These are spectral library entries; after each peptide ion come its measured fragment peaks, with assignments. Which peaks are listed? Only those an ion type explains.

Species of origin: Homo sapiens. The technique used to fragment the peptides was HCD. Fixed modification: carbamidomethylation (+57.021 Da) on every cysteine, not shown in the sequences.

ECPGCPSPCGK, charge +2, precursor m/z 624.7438
102.055 48 a(1)
127.086 8 internal PG-CO
129.102 24 y(1)-H2O
133.043 27 immonium C(cam)
147.113 7 y(1)
155.082 26 internal PG
185.092 3 internal PS
204.135 15 y(2)
230.096 7 internal CP-CO
258.091 16 internal CP
262.086 12 a(2)
272.069 17 b(2)-H2O
290.080 26 b(2)
315.112 57 internal CPG
364.166 13 y(3)
394.169 3 y(7)-H2O++
442.177 3 internal CPSP
443.207 7 y(4)-H2O
461.218 100 y(4)
480.206 27 y(9)++
499.194 10 internal PGCPS
548.247 16 y(5)
627.292 9 y(6)-H2O
645.302 70 y(6)
805.330 15 y(7)
862.354 29 y(8)
959.406 55 y(9)
Assignment confidence: 99%

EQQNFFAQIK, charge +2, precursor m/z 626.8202
101.072 46 immonium Q
102.056 29 a(1)
120.081 26 immonium F
129.103 27 y(1)-H2O
130.087 25 y(1)-NH3
147.113 54 y(1)
200.103 15 internal AQ
240.098 100 b(2)-H2O
241.080 12 b(2)-NH3
243.109 18 internal QN
257.124 12 internal QQ
258.108 32 b(2)
260.197 43 y(2)
347.172 20 internal FAQ
368.157 31 b(3)-H2O
370.245 16 y(3)-H2O
371.229 20 y(3)-NH3
388.257 23 y(3)
409.188 8 internal NFF
459.293 81 y(4)
482.200 17 b(4)-H2O
606.361 84 y(5)
629.268 43 b(5)-H2O
753.428 52 y(6)
850.449 11 y(7)-NH3
867.474 55 y(7)
978.505 34 y(8)-NH3
995.531 39 y(8)
Assignment confidence: 99%